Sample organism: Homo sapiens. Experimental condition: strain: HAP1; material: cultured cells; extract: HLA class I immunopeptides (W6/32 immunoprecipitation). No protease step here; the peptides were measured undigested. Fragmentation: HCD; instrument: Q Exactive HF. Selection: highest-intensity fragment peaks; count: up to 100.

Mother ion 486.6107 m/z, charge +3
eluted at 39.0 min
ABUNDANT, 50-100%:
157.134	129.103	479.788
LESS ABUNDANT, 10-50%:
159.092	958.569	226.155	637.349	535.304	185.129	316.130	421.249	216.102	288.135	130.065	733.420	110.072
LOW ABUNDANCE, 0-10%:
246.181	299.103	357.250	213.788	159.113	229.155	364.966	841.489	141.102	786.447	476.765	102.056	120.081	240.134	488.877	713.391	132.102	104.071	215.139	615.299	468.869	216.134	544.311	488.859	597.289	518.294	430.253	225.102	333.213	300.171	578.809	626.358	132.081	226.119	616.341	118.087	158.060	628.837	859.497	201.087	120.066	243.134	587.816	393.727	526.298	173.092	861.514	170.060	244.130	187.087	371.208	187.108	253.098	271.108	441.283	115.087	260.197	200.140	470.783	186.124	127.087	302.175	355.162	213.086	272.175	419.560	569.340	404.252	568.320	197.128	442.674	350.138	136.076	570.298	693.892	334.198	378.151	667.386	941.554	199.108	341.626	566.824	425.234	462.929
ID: ALWEPKSKNASKV - 99%
Formula: C66H108N18O19 | Mass error: +4.4 ppm | Intensity explained: 53% | Bond coverage: 11 of 12 | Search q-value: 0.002 | Organism: Homo sapiens | Measured neutral mass: 1456.810 Da | Order not fixed by the main ion series: S7-K8
Peak identities:
- y1, 118.087
- y2, 246.181
- y3, 333.213
- y4, 404.252
- y5, 518.294
- y7, 733.420
- y8, 861.514
- y9, 958.569
- y9^2+, 479.788
- y10^2+, 544.311
- y11^2+, 637.349
- y11^3+, 425.234
- y12^2+, 693.892
- y12^3+, 462.929
- b2, 185.129
- b3, 371.208
- y2-NH3, 229.155
- y9-H2O^2+, 470.783
- y10-H2O^2+, 535.304
- y11-NH3^2+, 628.837
- a2, 157.134
- int. KS, 216.134
- int. PK, 226.155
- int. LW-CO, 272.175
- int. WE-CO, 288.135
- int. LW, 300.171
- int. WE, 316.130
- int. PKSK, 441.283
- int. PKSKNA, 626.358
- immonium E, 102.056
- immonium W, 159.092